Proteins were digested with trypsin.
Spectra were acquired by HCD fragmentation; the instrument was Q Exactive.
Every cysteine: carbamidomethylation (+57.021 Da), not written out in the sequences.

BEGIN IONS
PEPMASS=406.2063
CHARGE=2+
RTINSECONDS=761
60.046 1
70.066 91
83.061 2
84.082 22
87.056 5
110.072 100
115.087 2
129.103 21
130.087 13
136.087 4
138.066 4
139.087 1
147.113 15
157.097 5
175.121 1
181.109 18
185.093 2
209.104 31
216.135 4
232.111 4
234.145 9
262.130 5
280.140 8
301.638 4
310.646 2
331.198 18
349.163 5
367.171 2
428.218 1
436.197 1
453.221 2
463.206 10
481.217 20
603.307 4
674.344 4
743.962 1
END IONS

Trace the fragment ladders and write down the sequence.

Precursor at m/z 406.2063 and 2+, hence neutral mass 810.398 Da.

From a start of water plus a proton (19.018), the y ions read from the C-terminal end:
y1 147.113: +128.095 = K
y2 234.145: +87.032 = S
y3 331.198: +97.053 = P
y(n) 603.307: +272.109 = an unread stretch
y(n) 674.344: +71.037 = A
Difference between MH+ and the last y ion: 137.06 = H

Here is the b series, read from the N-terminus and starting from a proton (1.007):
b2 209.104: +208.097 = a gap consistent with A + H
b3 280.140: +71.036 = A
b4 367.171: +87.031 = S
b5 481.217: +114.046 = N
Spacing between the final b ion and MH+ minus water: 312.18 = an unread stretch

Peptide matched to the spectrum: HAASNPSK, computed mass 810.398 Da.

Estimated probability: 0.99
What each peak is: 147.11 y1, 234.15 y2, 331.20 y3, 603.31 y6, 674.34 y7, 209.10 b2, 280.14 b3, 367.17 b4, 481.22 b5, 129.10 y1-H2O, 130.09 y1-NH3, 216.14 y2-H2O, 428.22 y4-NH3, 262.13 b3-H2O, 349.16 b4-H2O, 463.21 b5-H2O, 181.11 a2, 453.22 a5, 157.10 int. PS-CO, 185.09 int. PS, 60.05 Imm-S, 70.07 Imm-P, 84.08 Imm-K-NH3, 87.06 Imm-N, 110.07 Imm-H